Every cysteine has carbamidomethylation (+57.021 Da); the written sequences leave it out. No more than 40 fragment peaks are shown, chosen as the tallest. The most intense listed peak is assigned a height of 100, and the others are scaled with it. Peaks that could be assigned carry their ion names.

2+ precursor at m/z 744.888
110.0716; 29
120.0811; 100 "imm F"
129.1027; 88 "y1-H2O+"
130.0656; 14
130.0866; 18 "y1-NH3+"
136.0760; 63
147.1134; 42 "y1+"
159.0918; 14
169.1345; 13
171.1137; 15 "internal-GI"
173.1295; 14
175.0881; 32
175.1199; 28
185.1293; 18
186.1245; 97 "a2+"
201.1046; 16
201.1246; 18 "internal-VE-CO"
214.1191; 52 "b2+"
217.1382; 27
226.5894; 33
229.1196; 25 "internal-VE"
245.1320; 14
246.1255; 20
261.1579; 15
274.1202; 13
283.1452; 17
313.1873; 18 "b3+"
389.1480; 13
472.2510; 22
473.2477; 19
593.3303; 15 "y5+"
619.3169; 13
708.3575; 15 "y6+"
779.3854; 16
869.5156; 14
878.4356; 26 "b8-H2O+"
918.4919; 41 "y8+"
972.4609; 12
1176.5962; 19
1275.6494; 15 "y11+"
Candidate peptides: {"NVVEEPLN[Deamidated]GIEFK": 0.99}
Calculated monoisotopic mass: 1487.7508 Da; Backbone bonds with an ion: 6 of 12; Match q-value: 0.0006; Precursor neutral mass: 1487.761 Da; Stretches of unproven order: N1-V2, P6-L7, G9-F12

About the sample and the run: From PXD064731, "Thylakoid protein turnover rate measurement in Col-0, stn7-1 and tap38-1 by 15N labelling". Taxonomy: Arabidopsis thaliana. The sample: strain: Col-0; genotype: wild type; treatment: 15N metabolic labelling. Digestion of the proteins employed trypsin. Mass spectrometer: Orbitrap Exploris 240. Fragmentation method: HCD.